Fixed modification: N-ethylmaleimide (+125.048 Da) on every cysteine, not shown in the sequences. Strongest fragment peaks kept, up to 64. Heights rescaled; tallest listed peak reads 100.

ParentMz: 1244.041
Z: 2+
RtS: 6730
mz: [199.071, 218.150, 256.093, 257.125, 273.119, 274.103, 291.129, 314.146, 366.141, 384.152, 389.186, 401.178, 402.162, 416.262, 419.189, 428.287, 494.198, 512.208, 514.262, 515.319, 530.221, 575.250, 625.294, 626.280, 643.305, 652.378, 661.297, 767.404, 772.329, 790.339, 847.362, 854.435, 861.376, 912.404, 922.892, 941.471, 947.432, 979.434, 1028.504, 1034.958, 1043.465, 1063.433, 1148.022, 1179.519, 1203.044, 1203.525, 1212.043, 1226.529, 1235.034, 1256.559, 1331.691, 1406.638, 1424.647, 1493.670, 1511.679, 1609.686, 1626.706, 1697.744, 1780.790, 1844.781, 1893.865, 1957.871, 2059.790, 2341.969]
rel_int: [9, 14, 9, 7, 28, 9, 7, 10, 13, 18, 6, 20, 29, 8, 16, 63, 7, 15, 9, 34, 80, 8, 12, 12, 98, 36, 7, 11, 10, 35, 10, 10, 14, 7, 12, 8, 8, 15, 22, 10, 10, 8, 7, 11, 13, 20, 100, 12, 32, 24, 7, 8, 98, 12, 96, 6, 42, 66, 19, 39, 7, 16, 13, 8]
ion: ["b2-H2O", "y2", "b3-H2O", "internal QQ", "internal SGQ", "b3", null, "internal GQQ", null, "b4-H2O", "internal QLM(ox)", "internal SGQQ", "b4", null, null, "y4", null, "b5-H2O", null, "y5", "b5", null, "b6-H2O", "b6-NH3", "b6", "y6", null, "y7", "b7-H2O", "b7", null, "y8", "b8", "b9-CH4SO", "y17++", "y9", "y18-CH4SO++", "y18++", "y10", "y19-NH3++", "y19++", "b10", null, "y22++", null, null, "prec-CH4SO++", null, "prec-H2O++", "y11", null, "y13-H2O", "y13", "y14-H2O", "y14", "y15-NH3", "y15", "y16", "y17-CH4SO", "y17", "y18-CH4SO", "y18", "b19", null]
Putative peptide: (ac)-SSGQQLM(ox)ADSPACSSSDHSPLAK
How sure: very strong
Theoretical neutral mass: 2486.0690 Da | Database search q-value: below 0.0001 | Protein's organism: Drosophila melanogaster | Measured neutral mass: 2486.067 Da | Order taken from the database: S2-G3, P11-A12, P20-L21, A22-K23

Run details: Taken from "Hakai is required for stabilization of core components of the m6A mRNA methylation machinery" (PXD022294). Sample organism: Drosophila melanogaster. Sample details: strain: S2R+; material: cells; genotype: control knockdown (lacZ dsRNA). The proteins were cleaved with trypsin. Instrument = Q Exactive Plus; fragmentation = HCD.